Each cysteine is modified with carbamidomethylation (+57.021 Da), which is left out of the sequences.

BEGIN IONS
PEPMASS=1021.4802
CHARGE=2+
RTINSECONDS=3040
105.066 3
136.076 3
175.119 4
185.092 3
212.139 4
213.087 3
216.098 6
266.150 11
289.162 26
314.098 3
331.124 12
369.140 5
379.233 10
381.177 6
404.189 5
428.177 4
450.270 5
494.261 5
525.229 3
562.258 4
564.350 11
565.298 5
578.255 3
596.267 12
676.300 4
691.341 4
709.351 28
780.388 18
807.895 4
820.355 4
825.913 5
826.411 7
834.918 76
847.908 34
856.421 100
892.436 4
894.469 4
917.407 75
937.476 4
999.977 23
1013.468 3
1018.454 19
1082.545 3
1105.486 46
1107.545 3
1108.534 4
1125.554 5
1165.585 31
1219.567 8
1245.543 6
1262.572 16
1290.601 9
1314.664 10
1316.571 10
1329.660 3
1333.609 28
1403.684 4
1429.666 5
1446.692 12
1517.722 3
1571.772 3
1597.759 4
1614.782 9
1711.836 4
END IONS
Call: SQDPPALAR[Deamidated]STPGSNSADGGR (99%)
PTMs: citrullination on R9 | Molecular formula: C81H132N28O34 | Calculated monoisotopic mass: 2040.9461 Da | Precursor error: -0.1 ppm | Bond coverage: 16 of 20 | Taxon: Homo sapiens | Residues the ladder does not order: S1-Q2, G13-S14, S16-A17
Peak assignments:
ion	m/z
y(1)	175.119
y(3)	289.162
y(4)	404.189
y(6)	562.258
y(7)	676.300
y(9)	820.355
y(10)	917.407
y(11)	1018.454
y(12)	1105.486
y(13)	1262.572
y(14)	1333.609
y(15)	1446.692
y(16)	1517.722
y(17)	1614.782
y(17)++	807.895
y(18)	1711.836
y(18)++	856.421
b(2)	216.098
b(3)	331.124
b(4)	428.177
b(5)	525.229
b(6)	596.267
b(7)	709.351
b(8)	780.388
b(9)	937.476
b(11)	1125.554
y(13)-NH3	1245.543
y(14)-NH3	1316.571
y(15)-NH3	1429.666
y(17)-NH3	1597.759
y(18)-NH3++	847.908
b(3)-NH3	314.098
b(6)-H2O	578.255
b(7)-H2O	691.341
b(11)-H2O	1107.545
b(11)-NH3	1108.534
internal DP-CO	185.092
internal DP	213.087
internal PPA	266.150
internal PPAL	379.233
internal DPPA	381.177
internal PPALA	450.270

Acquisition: The sample comes from Homo sapiens. Experimental condition: material: saliva; clinical group: healthy; fraction: 8. Proteolysis was carried out with trypsin. The peptide ions were fragmented by HCD.